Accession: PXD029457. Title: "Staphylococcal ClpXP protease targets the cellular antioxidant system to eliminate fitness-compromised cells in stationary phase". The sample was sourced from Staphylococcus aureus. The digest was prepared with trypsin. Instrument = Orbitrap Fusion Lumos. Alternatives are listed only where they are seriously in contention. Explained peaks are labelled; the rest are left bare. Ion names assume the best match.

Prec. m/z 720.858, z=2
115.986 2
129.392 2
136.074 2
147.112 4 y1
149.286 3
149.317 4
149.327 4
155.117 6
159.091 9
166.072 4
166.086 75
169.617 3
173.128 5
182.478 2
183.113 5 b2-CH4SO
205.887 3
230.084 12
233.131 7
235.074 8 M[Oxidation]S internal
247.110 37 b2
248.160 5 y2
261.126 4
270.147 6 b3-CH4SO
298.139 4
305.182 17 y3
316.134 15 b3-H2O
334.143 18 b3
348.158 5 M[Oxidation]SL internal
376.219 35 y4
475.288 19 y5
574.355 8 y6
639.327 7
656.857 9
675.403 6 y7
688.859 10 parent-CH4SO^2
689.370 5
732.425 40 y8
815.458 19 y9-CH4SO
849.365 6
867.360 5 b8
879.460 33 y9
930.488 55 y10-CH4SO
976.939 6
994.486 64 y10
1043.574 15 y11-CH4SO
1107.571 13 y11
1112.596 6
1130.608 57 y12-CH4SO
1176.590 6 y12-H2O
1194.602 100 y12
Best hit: VM[Oxidation]SLDM[Oxidation]GTVVAGTK
Confidence in the match: near certain, 99%
Not ruled out: nothing close
Mods: oxidation on M2 and oxidation on M6
Molecular formula: C59H105N15O22S2
Calculated mass: 1439.7000 Da
Intensity explained: 76%
Bond coverage: 12 of 13
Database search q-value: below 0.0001
Taxon: Staphylococcus aureus
Observed mass: 1439.701 Da
Order taken from the database: V1-M2